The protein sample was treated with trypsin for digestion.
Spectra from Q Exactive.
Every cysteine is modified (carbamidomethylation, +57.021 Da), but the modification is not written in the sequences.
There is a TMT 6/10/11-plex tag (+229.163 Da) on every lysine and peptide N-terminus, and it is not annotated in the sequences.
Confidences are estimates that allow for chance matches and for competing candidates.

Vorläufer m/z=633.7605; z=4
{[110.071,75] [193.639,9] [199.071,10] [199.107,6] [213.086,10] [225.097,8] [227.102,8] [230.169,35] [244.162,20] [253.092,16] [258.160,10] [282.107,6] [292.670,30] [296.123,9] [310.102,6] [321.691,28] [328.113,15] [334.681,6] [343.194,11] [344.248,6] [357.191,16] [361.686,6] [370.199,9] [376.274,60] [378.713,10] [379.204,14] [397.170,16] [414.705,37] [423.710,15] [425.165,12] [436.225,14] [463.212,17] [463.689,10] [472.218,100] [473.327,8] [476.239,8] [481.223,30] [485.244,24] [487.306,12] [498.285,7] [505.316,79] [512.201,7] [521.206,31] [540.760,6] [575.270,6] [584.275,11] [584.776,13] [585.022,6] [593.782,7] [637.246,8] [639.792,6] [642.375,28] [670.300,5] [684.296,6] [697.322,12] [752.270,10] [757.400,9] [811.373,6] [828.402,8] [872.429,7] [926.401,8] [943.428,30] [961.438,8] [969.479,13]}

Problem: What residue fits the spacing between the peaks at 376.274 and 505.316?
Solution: Measured gap 129.042 versus residue mass 129.043: a match to glutamate (E).

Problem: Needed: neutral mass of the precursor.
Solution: The expression (m/z − 1.00728) × 4 evaluates to 2531.013 Da.

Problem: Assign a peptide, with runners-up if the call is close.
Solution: {"RES[Phospho]EDDPES[Phospho]EPDDHEK": 0.99}

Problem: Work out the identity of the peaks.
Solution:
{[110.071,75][immonium H] [193.639,9][b(1)²⁺] [199.071,10][?] [199.107,6][internal PE-CO] [213.086,10][internal DP] [225.097,8][internal DH-CO] [227.102,8][internal PE] [230.169,35][whole tag] [244.162,20][?] [253.092,16][internal DH] [258.160,10][b(2)²⁺] [282.107,6][?] [292.670,30][b(3)-H3PO4²⁺] [296.123,9][?] [310.102,6][?] [321.691,28][y(3)²⁺] [328.113,15][internal DDP] [334.681,6][?] [343.194,11][?] [344.248,6][?] [357.191,16][b(4)-H3PO4²⁺] [361.686,6][?] [370.199,9][y(4)-H2O²⁺] [376.274,60][y(1)] [378.713,10][?] [379.204,14][y(4)²⁺] [397.170,16][b(4)-H2O²⁺] [414.705,37][b(5)-H3PO4²⁺] [423.710,15][?] [425.165,12][?] [436.225,14][?] [463.212,17][?] [463.689,10][b(5)²⁺] [472.218,100][b(6)-H3PO4²⁺] [473.327,8][?] [476.239,8][y(6)-H2O²⁺] [481.223,30][?] [485.244,24][y(6)²⁺] [487.306,12][y(2)-H2O] [498.285,7][b(2)-NH3] [505.316,79][y(2)] [512.201,7][b(6)-H2O²⁺] [521.206,31][b(6)²⁺] [540.760,6][y(7)-H2O²⁺] [575.270,6][?] [584.275,11][y(8)-H3PO4²⁺] [584.776,13][y(8)-H3PO4²⁺ iso1] [585.022,6][?] [593.782,7][?] [637.246,8][?] [639.792,6][?] [642.375,28][y(3)] [670.300,5][?] [684.296,6][?] [697.322,12][y(10)-H3PO4²⁺] [752.270,10][?] [757.400,9][y(4)] [811.373,6][?] [828.402,8][b(5)-H3PO4] [872.429,7][y(5)] [926.401,8][?] [943.428,30][b(6)-H3PO4] [961.438,8][?] [969.479,13][y(6)]}